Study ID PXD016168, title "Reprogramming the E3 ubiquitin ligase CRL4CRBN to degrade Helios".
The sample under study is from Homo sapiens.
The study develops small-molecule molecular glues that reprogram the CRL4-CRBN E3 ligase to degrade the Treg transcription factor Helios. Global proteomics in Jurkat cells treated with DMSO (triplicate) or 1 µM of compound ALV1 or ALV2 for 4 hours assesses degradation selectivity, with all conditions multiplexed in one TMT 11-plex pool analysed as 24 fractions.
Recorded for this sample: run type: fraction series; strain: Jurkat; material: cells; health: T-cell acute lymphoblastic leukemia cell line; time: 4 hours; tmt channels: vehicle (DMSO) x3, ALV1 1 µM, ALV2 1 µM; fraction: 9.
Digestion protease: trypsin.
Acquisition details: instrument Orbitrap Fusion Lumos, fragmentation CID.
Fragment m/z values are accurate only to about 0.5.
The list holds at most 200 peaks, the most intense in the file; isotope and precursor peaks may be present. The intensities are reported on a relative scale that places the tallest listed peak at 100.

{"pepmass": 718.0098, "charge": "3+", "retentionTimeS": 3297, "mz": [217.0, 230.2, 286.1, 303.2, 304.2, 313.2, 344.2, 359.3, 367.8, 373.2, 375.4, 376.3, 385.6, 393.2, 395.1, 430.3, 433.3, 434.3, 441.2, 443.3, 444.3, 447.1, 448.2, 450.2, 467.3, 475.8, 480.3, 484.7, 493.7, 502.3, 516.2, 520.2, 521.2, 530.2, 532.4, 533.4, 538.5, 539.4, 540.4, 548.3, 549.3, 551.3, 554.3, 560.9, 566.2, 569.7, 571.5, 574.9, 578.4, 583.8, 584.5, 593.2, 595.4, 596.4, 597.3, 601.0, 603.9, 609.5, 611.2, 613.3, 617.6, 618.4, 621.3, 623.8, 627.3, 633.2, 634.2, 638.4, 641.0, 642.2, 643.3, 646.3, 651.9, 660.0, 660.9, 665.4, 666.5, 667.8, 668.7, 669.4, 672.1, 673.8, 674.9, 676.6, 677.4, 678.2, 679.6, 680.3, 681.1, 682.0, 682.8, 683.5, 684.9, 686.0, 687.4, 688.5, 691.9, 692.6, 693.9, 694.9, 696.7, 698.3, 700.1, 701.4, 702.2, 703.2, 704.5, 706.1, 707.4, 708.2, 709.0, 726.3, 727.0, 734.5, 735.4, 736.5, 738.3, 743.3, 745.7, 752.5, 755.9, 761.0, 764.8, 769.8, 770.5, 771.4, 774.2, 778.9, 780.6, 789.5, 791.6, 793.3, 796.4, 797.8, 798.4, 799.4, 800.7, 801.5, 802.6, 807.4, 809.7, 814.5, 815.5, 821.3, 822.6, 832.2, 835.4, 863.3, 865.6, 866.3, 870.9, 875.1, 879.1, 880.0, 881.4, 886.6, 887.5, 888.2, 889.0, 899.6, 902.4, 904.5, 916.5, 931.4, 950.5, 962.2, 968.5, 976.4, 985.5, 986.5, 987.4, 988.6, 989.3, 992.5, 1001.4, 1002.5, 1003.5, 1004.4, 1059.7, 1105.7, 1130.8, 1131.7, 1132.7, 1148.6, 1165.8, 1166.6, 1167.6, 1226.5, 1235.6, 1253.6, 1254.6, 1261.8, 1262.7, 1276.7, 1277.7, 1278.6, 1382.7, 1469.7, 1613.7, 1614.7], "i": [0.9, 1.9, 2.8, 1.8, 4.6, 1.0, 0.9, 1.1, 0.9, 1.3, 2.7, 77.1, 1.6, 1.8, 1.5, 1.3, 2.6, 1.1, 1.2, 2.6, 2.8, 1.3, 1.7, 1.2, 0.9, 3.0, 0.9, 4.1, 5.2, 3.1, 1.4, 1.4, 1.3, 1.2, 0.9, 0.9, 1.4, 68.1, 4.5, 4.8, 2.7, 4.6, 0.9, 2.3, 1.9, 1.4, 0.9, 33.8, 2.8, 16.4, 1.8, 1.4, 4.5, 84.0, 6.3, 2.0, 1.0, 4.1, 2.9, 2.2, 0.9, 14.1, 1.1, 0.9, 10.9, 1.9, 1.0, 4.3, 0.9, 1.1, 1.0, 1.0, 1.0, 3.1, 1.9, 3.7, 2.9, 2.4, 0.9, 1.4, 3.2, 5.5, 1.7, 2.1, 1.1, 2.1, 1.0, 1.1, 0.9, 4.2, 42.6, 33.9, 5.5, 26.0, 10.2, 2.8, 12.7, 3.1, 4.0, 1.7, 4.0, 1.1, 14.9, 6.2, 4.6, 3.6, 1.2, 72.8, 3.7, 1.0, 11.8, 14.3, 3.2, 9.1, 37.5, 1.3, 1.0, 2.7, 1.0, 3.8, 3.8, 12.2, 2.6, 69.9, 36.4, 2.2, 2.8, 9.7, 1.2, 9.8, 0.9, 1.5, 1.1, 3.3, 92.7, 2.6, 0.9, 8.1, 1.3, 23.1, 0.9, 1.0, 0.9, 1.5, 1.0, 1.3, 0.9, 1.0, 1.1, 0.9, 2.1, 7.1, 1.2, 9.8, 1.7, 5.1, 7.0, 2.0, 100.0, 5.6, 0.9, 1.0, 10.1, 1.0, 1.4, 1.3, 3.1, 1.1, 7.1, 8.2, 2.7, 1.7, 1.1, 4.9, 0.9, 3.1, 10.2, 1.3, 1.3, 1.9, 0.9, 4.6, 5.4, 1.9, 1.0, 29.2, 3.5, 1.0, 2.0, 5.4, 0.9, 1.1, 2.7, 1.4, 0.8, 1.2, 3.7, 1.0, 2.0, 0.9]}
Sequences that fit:
1) (+229.16)-YSASYDSYSESSGYK(+229.16) | 99%
PTMs: a TMT 6/10/11-plex tag on the N-terminus and a TMT 6/10/11-plex tag on K15; Formula: C90[13C]8H140N18[15N]2O34; Monoisotopic mass: 2151.0050 Da; Backbone bonds with an ion: 12 of 14; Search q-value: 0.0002
Interpreted peaks:
  376.3 y1
  502.3 b7(2+)
  539.4 y2
  540.4 y2 M+1
  551.3 b3
  574.9 b8-H2O(2+) or y8(2+)
  578.4 y3-H2O
  583.8 b8(2+)
  596.4 y3
  597.3 y3 M+1
  618.4 b9-H2O(2+)
  627.3 b9(2+)
  638.4 b4
  682.8 b10-H2O(2+)
  683.5 y4
  691.9 b10(2+)
  726.3 b11-H2O(2+)
  735.4 b11(2+)
  752.5 y5-H2O
  769.8 b12-H2O(2+)
  770.5 y5
  771.4 y5 M+1
  778.9 b12(2+)
  798.4 b13-H2O(2+)
  801.5 b5
  802.6 b5 M+1
  807.4 b13(2+)
  880.0 b14-H2O(2+)
  889.0 b14(2+)
  899.6 y6
  916.5 b6
  985.5 b7-H2O
  986.5 y7
  987.4 y7 M+1
  1003.5 b7
  1004.4 b7 M+1
  1166.6 b8
  1167.6 b8 M+1
  1253.6 b9
  1254.6 b9 M+1
  1382.7 b10